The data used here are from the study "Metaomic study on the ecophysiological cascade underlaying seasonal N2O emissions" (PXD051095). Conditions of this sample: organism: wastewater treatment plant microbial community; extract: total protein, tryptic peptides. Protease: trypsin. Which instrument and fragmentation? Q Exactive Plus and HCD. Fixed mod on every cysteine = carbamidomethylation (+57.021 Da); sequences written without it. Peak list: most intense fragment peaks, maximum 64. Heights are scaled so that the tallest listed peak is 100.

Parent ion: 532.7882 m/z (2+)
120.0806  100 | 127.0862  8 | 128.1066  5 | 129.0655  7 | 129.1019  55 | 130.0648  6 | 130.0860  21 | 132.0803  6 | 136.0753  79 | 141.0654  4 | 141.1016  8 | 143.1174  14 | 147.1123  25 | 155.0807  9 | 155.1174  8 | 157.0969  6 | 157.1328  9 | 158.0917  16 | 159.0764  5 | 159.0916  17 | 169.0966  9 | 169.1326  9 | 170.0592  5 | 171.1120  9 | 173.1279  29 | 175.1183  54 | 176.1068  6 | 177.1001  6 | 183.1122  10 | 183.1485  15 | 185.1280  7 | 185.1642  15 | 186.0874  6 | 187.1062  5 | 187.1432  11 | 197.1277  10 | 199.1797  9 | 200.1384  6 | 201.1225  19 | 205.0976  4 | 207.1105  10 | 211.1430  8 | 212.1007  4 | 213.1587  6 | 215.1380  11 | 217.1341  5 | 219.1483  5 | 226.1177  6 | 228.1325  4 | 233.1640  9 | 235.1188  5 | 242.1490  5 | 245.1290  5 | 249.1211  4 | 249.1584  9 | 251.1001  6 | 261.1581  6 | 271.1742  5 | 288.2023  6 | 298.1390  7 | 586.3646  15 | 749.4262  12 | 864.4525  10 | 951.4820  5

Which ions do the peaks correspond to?
175.1183  y1 +R
288.2023  y2 +L
586.3646  y5 +GLQ
749.4262  y6 +Y
864.4525  y7 +D
951.4820  y8 +S
201.1225  b2 +IS
158.0917  y1-NH3
271.1742  y2-NH3
183.1122  b2-H2O
298.1390  b3-H2O
173.1279  a2
136.0753  immonium Y

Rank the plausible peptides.
ISDYGLQLR (prob. 0.99)

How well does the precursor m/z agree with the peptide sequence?
Using the theoretical m/z of 532.7904, one obtains an error of -4.1 ppm.

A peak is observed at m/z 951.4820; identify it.
mz=951.4820; ion=y8; description=the last 8 residues (SDYGLQLR), charge 1+